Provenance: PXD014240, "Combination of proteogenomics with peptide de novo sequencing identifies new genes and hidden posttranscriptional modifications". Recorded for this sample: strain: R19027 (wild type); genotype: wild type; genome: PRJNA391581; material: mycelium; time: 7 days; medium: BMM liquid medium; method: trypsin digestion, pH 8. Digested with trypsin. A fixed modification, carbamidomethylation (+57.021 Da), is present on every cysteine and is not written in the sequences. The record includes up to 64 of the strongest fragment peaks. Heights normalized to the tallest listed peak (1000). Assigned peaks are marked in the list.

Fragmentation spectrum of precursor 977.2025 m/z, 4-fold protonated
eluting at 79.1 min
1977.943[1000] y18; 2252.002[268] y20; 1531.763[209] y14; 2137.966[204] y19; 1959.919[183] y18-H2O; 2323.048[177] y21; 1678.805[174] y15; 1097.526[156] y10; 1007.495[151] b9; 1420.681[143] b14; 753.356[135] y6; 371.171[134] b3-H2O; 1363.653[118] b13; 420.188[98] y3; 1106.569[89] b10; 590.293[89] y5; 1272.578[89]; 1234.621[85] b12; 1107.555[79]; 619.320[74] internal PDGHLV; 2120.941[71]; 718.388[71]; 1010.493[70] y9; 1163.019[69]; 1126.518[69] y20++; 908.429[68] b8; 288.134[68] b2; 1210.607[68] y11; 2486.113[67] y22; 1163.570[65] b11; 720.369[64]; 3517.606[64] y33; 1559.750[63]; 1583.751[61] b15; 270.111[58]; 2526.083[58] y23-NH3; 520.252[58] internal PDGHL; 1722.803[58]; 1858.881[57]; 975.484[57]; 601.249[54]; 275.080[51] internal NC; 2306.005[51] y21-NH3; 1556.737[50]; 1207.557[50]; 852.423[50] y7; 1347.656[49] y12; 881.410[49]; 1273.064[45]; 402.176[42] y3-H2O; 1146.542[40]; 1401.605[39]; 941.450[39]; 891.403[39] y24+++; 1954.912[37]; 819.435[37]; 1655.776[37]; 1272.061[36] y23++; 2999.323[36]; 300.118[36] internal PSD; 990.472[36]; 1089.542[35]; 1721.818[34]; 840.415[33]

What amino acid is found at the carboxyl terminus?
T, that is, threonine.

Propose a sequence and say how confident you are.
WTTPDGHLVVGAEGYANCPSDFPSHLSSAVYGLYHT 99%

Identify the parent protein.
Ecp2 effector protein-like domain-containing protein (SMACR_07465, A0A8S8ZI56), residues 143 to 178.

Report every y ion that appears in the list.
y3, y5, y6, y7, y9, y10, y11, y12, y14, y15, y18, y19, y20, y21, y22, y23, y24 and y33.

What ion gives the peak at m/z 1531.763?
For m/z 1531.763, the assignment is y14: the last 14 residues (PSHLSSAVYGLYHT), charge 1+.